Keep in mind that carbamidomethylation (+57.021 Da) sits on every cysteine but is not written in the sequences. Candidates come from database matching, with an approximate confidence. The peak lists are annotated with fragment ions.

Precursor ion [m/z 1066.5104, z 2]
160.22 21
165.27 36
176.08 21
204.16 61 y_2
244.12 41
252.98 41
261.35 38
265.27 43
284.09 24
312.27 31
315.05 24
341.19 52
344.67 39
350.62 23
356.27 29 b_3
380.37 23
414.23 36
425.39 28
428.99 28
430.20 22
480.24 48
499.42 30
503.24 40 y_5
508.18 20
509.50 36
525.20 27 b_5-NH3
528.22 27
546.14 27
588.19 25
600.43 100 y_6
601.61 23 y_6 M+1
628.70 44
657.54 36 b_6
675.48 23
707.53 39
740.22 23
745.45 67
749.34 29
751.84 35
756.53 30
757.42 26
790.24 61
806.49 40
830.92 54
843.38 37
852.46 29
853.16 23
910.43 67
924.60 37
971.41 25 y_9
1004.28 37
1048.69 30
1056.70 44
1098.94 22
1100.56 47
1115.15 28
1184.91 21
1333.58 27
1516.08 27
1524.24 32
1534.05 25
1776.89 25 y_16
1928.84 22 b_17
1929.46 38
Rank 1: KLNEGDEVEFEIEPGQNGK [fairly high, 90%]
PTMs: none; Elemental formula: C91H142N24O35; Monoisotopic mass: 2131.0069 Da; Precursor error: -0.3 ppm; Intensity explained: 18%; Backbone bonds with an ion: 6 of 18; Taxon: Deinococcus radiodurans; Neutral mass: 2131.006 Da; Order not fixed by the main ion series: K1-N3, E4-D6, E7-F10, E11-E13, G15-N17, G18-K19

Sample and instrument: Proteins were cut into peptides with trypsin. Fragment ions were generated by HCD. Low-resolution MS/MS; allow 0.5 m/z on fragment masses.